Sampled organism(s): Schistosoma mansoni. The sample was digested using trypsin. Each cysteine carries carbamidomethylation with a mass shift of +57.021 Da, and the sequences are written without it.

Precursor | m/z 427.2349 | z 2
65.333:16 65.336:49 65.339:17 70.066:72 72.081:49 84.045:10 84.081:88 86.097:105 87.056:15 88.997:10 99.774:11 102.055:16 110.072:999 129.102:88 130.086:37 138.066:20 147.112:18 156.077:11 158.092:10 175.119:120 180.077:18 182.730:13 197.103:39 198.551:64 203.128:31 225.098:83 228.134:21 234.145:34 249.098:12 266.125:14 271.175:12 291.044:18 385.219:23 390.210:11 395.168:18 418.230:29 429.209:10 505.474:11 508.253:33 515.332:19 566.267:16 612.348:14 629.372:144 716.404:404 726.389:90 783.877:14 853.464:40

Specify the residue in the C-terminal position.
Arginine, written R.

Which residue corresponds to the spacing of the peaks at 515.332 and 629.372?
Delta = 114.040; match: asparagine (N) (residue mass 114.043).

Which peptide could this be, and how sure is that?
* HSNINIR: 99%

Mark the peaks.
175.12 y1, 515.33 y4, 629.37 y5, 716.40 y6, 225.10 b2, 566.27 b5, 158.09 y1-NH3, 271.18 y2-NH3, 385.22 y3-NH3, 612.35 y5-NH3, 197.10 a2, 418.23 p-H2O^2, 853.46 p, 228.13 int NI, 429.21 int SNIN, 86.10 imm. L/I, 87.06 imm. N, 110.07 imm. H